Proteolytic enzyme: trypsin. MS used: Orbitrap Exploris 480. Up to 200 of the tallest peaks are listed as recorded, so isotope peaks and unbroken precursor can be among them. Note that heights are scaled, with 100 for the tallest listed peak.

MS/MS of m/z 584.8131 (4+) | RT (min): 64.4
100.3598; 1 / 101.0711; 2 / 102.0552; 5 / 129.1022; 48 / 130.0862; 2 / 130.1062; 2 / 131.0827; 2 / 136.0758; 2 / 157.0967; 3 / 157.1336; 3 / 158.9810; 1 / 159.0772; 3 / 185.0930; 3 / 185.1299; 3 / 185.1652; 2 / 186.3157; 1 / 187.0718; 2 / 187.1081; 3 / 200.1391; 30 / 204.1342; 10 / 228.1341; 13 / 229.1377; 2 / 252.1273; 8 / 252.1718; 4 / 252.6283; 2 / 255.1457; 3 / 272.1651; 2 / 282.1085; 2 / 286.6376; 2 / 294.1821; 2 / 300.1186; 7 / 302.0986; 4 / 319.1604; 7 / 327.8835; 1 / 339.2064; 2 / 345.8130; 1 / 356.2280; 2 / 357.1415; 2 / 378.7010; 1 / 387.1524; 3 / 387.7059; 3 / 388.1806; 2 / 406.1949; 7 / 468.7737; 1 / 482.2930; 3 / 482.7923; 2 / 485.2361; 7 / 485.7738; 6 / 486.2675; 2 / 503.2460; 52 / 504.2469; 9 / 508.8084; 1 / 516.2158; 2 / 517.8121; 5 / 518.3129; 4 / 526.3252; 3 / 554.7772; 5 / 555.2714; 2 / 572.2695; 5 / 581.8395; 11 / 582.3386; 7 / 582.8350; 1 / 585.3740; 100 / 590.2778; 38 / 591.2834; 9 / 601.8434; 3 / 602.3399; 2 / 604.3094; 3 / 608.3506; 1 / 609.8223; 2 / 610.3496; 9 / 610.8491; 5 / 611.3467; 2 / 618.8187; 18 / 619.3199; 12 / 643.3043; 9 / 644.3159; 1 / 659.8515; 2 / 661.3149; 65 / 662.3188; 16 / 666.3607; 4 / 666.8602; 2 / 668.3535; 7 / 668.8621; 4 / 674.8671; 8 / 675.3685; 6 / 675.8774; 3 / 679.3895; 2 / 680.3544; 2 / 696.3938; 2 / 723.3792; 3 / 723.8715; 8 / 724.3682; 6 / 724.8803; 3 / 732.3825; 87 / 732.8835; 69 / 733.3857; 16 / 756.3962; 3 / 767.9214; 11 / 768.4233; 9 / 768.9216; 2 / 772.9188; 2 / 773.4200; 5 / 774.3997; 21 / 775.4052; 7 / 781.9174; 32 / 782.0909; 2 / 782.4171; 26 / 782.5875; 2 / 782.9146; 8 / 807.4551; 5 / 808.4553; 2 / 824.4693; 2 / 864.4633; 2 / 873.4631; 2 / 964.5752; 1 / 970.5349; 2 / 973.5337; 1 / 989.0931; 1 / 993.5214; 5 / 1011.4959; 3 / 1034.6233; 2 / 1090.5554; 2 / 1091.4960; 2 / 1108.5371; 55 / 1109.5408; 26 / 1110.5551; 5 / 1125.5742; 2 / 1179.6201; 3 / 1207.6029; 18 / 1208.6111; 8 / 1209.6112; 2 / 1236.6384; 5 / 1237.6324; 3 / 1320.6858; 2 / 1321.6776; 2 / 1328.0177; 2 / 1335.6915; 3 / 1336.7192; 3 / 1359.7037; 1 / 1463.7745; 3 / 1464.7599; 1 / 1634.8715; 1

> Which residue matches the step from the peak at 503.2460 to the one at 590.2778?
The step is 87.0318; serine (S) has residue mass 87.0320 and matches it.

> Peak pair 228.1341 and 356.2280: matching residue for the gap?
A difference of 128.0939 is observed; it matches lysine (K), residue mass 128.0950.

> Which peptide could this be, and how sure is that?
{"NIKPGTRPVAQGEDVIASPSDGK": "99%"}

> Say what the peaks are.
ion	m/z
Imm-Q	101.0711
Imm-E	102.0552
y(1)-H2O	129.1022
y(1)-NH3	130.0862
y(1)-H2O M+1	130.1062
GT-CO internal	131.0827
SP-CO internal	157.0967
IA-CO internal	157.1336
GT internal	159.0772
SP internal	185.0930
IA internal	185.1299
GE internal	187.0718
y(2)-NH3	187.1081
a(2)	200.1391
y(2)	204.1342
b(2)	228.1341
b(2) M+1	229.1377
y(5)++	252.1273
y(5)++ M+1	252.6283
PSD-H2O internal	282.1085
y(6)-H2O++	286.6376
PSD internal	300.1186
GED internal	302.0986
y(3)	319.1604
b(3)-NH3	339.2064
b(3)	356.2280
PSDG internal	357.1415
y(8)-H2O++	378.7010
SPSD internal	387.1524
y(8)++	387.7059
y(4)-H2O	388.1806
y(4)	406.1949
b(9)++	482.2930
b(9)++ M+1	482.7923
y(5)-H2O	485.2361
y(5)	503.2460
y(5) M+1	504.2469
b(10)-H2O++	508.8084
b(10)++	517.8121
b(10)++ M+1	518.3129
y(6)-H2O	572.2695
b(11)++	581.8395
b(11)++ M+1	582.3386
b(11)++ M+2	582.8350
y(6)	590.2778
y(6) M+1	591.2834
b(12)-NH3++	601.8434
b(12)-NH3++ M+1	602.3399
PGTRPV internal	608.3506
b(12)++	610.3496
b(12)++ M+1	610.8491
b(12)++ M+2	611.3467
y(7)-H2O	643.3043
y(7)	661.3149
y(7) M+1	662.3188
b(13)-NH3++	666.3607
b(13)-NH3++ M+1	666.8602
b(13)++	674.8671
b(13)++ M+1	675.3685
b(14)-H2O++	723.3792
b(14)-NH3++	723.8715
b(14)-NH3++ M+1	724.3682
b(14)++	732.3825
b(14)++ M+1	732.8835
b(14)++ M+2	733.3857
y(8)-H2O	756.3962
b(15)-H2O++	772.9188
y(8)	774.3997
y(8) M+1	775.4052
b(15)++	781.9174
b(15)++ M+1	782.4171
b(15)++ M+2	782.9146
y(9)	873.4631
b(10)	1034.6233
b(14)	1463.7745

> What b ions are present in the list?
b2, b3, b9, b10, b11, b12, b13, b14 and b15.

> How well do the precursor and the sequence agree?
Expected m/z 584.8106; deviation +4.3 ppm.

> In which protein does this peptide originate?
Phosphatidylserine decarboxylase proenzyme 1, mitochondrial (PSD1, P39006), residues 190 to 212.